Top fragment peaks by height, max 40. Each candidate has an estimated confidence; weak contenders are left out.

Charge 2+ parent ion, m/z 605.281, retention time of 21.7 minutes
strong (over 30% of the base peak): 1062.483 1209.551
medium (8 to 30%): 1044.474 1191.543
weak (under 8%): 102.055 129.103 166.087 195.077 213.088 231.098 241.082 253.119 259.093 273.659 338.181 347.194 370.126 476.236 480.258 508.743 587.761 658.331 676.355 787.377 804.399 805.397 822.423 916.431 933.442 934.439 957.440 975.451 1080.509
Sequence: EEEEGRARSF, near certain, 99%
Modifications: none
Chemical formula: C49H76N16O20
Theoretical neutral mass: 1208.5422 Da
Bond coverage: 7 of 9
Protein's organism: Homo sapiens
Observed mass: 1208.547 Da
Order not shown by the fragments: G5-R6, A7-R8
Ions assigned:
  102.055 a1
  166.087 y1
  231.098 a2
  241.082 b2-H2O
  253.119 y2
  259.093 b2
  347.194 y6++
  370.126 b3-H2O
  476.236 y8++
  480.258 y4
  676.355 y6-NH3
  805.397 y7-NH3
  822.423 y7
  934.439 y8-NH3
  957.440 b8
  1044.474 b9
  1080.509 y9
  1209.551 prec

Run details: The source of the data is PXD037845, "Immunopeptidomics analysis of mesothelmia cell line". Sample species: Homo sapiens. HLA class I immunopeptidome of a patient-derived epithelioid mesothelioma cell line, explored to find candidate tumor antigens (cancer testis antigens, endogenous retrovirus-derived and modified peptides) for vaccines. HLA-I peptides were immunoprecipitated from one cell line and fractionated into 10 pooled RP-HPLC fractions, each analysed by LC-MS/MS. The analysis was done without digesting the sample with a protease. Recorded on Orbitrap Fusion.